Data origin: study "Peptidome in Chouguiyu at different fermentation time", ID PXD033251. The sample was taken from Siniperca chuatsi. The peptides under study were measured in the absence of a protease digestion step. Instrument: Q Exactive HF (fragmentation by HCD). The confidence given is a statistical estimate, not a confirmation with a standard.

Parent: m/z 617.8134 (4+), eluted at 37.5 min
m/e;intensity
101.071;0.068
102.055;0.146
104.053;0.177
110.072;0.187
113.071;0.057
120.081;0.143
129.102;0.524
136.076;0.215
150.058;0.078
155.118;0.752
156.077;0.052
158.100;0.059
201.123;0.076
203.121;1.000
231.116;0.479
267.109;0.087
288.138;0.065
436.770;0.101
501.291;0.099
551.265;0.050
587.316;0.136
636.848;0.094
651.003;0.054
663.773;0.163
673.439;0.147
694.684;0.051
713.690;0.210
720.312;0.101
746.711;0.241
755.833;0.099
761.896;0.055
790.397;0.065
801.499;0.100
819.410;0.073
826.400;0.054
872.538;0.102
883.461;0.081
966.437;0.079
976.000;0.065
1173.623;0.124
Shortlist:
1. VMVGMGQKDSYVGDEAQSKRGIL - firm, 99%
Modified residues: none
Monoisotopic mass: 2467.2199 Da
Precursor mass error: +1.8 ppm
Matched intensity: 61%
Bonds covered: 14 of 22
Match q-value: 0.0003
Neutral mass: 2467.224 Da
Fragment ions:
203.121,a2
231.116,b2
746.711,y21^3+
136.076,imm(Y)
713.690,y20^3+
104.053,imm(M)
673.439,y6
102.055,imm(E)
587.316,y11^2+
1173.623,y11
872.538,y8
436.770,y8^2+
801.499,y7
501.291,y9^2+
636.848,y12^2+
883.461,y16^2+
819.410,y15^2+
101.071,imm(Q)
288.138,internal MVG
790.397,y22^3+
976.000,y18^2+
761.896,y14^2+
651.003,y18^3+
694.684,y19^3+